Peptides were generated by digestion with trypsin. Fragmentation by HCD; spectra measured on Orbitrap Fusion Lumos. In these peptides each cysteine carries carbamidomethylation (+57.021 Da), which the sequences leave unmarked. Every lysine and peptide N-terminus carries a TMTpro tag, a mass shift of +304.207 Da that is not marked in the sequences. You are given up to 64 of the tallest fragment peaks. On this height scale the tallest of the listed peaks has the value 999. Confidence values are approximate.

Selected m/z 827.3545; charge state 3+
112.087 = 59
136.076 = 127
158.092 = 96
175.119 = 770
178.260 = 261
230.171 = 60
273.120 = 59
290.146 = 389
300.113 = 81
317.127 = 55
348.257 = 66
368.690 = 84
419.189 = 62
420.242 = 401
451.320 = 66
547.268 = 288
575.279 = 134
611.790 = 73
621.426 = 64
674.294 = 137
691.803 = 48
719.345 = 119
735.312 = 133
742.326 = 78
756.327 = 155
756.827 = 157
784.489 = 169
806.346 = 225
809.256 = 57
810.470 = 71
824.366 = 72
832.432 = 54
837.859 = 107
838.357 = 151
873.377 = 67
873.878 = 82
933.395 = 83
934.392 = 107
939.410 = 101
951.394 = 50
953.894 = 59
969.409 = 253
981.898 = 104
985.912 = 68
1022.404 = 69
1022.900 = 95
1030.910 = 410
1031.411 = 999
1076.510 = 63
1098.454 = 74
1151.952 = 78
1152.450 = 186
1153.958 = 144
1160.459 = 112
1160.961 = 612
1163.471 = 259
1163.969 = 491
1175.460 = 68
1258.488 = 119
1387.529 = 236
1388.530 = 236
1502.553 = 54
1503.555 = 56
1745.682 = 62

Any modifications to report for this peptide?
The answer is no.

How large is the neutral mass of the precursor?
In daltons, 2479.042, from (m/z − 1.00728) × 3.

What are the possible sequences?
1. DCRLEDECEYACGVEDR (prob. 99%)

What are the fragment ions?
112.087: imm. R-NH3; 136.076: imm. Y; 158.092: y1-NH3; 175.119: y1; 273.120: y2-NH3; 290.146: y2; 317.127: internal-CGV; 368.690: b3++; 419.189: y3; 420.242: b1; 547.268: b6++; 575.279: y5; 611.790: b7++; 691.803: b8++; 719.345: b3-NH3; 735.312: y6; 756.327: b9++; 756.827: b9++ iso1; 806.346: y7; 832.432: b4-NH3; 837.859: b10++; 838.357: b10++ iso1; 873.377: b11++; 873.878: b11++ iso1; 951.394: y8-H2O; 969.409: y8; 981.898: b13++; 1022.404: y16-NH3++; 1022.900: y16-NH3++ iso1; 1030.910: y16++; 1031.411: y16++ iso1; 1076.510: b6-NH3; 1098.454: y9; 1258.488: y10; 1387.529: y11; 1388.530: y11 iso1; 1502.553: y12; 1503.555: y12 iso1

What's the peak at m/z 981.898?
m/z 981.898, ion b13++, the first 13 residues (DCRLEDECEYACG), charge 2+.

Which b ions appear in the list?
b1, b3, b6, b7, b8, b9, b10, b11 and b13.

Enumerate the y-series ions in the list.
y1, y2, y3, y5, y6, y7, y8, y9, y10, y11, y12 and y16.

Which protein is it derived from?
Titin (Ttn, A2ASS6), residues 14672 to 14688.